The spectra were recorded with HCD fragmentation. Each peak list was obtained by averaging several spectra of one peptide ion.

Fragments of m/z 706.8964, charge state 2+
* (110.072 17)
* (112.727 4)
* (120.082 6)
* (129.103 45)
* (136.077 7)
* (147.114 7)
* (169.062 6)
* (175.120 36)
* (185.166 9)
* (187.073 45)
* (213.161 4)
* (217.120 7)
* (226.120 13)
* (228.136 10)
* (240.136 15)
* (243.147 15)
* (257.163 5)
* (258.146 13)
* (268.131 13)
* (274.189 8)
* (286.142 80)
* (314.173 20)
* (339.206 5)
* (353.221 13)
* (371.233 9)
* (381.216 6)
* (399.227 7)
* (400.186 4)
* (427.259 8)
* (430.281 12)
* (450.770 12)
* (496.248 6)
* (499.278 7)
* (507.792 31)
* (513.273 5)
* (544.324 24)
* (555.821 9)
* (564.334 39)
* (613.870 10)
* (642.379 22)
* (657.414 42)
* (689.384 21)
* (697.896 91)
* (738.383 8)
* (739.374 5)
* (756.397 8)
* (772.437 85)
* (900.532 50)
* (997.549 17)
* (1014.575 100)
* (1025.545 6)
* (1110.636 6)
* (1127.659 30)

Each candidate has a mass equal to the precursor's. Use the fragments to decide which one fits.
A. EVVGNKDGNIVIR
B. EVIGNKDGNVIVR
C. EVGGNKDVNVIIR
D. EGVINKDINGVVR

D, which is EGVINKDINGVVR. b and y ions with a match: 4 for A, 12 for B, 6 for C and 19 for D.

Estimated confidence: 0.99
Matched peaks: 175.120 y1, 274.189 y2, 430.281 y4, 544.324 y5, 657.414 y6, 772.437 y7, 900.532 y8, 450.770 y8++, 1014.575 y9, 507.792 y9++, 1127.659 y10, 564.334 y10++, 613.870 y11++, 642.379 y12++, 187.073 b2, 286.142 b3, 399.227 b4, 513.273 b5, 756.397 b7, 257.163 y2-NH3, 997.549 y9-NH3, 499.278 y9-NH3++, 1110.636 y10-NH3, 555.821 y10-NH3++, 169.062 b2-H2O, 268.131 b3-H2O, 381.216 b4-H2O, 496.248 b5-NH3, 738.383 b7-H2O, 739.374 b7-NH3, 258.146 a3, 371.233 a4, 697.896 prec-H2O++, 185.166 internal VI-CO, 213.161 internal VI, 228.136 internal IN, 243.147 internal NK, 400.186 internal DING